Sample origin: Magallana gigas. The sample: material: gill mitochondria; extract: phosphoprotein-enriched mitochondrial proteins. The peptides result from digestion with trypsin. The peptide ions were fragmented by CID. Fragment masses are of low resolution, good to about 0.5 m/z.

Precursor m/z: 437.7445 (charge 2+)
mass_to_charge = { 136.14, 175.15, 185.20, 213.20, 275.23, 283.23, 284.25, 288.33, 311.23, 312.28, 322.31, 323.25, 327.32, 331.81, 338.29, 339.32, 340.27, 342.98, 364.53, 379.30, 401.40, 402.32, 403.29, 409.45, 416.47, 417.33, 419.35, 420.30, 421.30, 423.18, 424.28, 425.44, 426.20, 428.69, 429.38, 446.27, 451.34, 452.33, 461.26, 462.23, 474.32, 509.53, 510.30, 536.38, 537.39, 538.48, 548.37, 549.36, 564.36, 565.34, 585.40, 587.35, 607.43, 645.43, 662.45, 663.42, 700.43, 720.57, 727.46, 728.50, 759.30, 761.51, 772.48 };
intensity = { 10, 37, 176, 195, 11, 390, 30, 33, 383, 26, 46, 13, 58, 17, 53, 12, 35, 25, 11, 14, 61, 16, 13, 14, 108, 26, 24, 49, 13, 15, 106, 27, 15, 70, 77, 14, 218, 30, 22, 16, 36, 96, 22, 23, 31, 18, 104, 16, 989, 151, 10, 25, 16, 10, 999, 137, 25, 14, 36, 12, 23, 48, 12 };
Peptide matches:
1. DPNFILR (prob. 0.98)
PTMs: none
Chemical formula: C40H63N11O11
Precursor mass error: +4.1 ppm
Bonds covered: 5 of 6
From protein: Fibrillin-1 (A0A8W8NHU5)
Precursor neutral mass: 873.474 Da
Termini: one end was not made by the enzyme
Marked peaks: 175.15 -> y1 | 288.33 -> y2 | 401.40 -> y3 | 548.37 -> y4 | 662.45 -> y5 | 213.20 -> b2 | 327.32 -> b3 | 474.32 -> b4 | 587.35 -> b5 | 700.43 -> b6 | 185.20 -> a2 | 402.32 -> y3 isotope | 549.36 -> y4 isotope | 663.42 -> y5 isotope